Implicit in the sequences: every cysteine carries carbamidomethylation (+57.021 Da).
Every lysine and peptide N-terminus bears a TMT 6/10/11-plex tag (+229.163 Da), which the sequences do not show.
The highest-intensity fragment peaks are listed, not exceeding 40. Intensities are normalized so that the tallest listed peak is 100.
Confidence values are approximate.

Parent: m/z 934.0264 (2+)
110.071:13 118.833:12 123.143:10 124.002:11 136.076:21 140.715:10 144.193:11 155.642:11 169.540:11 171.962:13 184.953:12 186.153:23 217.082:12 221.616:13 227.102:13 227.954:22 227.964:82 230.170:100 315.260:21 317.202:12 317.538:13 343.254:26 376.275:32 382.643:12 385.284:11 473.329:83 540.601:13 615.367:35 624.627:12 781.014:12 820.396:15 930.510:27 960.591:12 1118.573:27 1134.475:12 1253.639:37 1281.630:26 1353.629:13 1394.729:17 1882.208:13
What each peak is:
immonium Y: 136.076
cleaved tag: 230.170
a1: 315.260
b1: 343.254
y1: 376.275
y2: 473.329
b5: 615.367
b8: 930.510
b10: 1118.573
a11: 1253.639
b11: 1281.630
b12: 1394.729
Candidate peptides:
1. IGGSALSDMGYIPK	99%
Chemical formula: C78[13C]8H141N17[15N]2O24S
Precursor error: +3.0 ppm
Matched intensity: 51%
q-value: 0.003
Neutral mass: 1866.038 Da

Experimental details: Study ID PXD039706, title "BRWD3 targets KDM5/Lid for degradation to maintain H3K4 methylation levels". The biological material was derived from Drosophila melanogaster. The sample: material: embryos; time: 18-24 h after egg laying; extract: anti-HA immunoprecipitation; mixed conditions: BRWD3-HA IP and Oregon-R control IP, 3 replicates each. The proteins were cleaved with trypsin. Recorded with HCD fragmentation (instrument: Orbitrap Fusion).